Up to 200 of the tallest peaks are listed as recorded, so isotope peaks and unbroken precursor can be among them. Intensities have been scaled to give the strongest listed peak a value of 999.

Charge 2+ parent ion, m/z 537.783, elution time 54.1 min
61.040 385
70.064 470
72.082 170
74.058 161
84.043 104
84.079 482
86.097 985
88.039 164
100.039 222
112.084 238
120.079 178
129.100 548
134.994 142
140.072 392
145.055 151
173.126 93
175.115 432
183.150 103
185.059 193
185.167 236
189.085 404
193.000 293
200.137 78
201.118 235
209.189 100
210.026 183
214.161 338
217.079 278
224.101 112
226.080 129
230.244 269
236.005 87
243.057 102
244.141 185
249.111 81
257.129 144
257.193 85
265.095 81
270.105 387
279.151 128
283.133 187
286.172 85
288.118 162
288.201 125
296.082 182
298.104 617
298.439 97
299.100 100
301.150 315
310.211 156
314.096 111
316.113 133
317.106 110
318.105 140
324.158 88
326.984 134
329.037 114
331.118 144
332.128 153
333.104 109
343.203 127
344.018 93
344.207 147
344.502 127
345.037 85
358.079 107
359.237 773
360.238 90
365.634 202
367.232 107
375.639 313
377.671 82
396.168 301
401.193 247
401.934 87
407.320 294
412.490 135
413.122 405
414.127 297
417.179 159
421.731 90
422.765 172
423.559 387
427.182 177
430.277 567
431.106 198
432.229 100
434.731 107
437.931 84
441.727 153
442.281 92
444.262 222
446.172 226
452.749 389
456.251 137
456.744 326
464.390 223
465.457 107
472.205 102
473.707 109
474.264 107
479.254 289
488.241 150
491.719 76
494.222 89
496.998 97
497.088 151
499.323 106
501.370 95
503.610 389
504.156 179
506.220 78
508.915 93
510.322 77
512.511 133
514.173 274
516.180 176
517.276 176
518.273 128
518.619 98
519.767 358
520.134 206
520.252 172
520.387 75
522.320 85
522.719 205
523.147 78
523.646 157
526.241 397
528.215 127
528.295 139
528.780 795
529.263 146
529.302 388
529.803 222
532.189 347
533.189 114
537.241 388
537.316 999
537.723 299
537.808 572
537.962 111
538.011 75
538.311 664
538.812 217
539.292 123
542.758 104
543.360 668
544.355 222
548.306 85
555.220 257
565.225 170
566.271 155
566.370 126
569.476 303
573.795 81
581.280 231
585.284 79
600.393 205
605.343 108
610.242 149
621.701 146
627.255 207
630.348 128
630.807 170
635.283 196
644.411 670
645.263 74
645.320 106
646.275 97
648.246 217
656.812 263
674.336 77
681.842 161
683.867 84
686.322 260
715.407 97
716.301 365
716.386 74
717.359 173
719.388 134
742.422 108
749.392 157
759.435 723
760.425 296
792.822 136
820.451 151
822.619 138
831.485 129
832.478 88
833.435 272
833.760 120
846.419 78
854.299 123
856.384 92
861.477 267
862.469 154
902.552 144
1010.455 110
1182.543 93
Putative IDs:
* [Acetyl]-GDTDTLAALR (confidence 90%)
Mods: acetylation on the N-terminus
Formula: C44H75N13O18
Calculated mass: 1073.5353 Da
Backbone bonds with an ion: 7 of 9
Protein: Putative Xaa-Pro aminopeptidase P (L484_009039, W9RAY7)
Protein positions: 2-11
Order not shown by the fragments: D2-T3, L9-R10
Labelled peaks:
86.097: immonium L/I
88.039: immonium D
100.039: b1
288.118: a3
288.201: y2
298.104: b3-18
316.113: b3
359.237: y3
360.238: y3+i
413.122: b4-18
430.277: y4
479.254: y9-18^2
514.173: b5-18
528.780: precursor-18^2
529.263: precursor-17^2
532.189: b5
533.189: b5+i
543.360: y5
627.255: b6-18
644.411: y6
645.263: b6
716.301: b7
742.422: y7-17
759.435: y7

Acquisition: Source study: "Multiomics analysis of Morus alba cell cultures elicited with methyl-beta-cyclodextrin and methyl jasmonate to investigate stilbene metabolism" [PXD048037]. Taxonomy: Morus alba. Recorded for this sample: material: suspension culture cells; extract: total protein, phenol extraction, tryptic digest. Proteins were proteolysed with trypsin. Acquisition: CID on 6550 iFunnel Q-TOF LC/MS.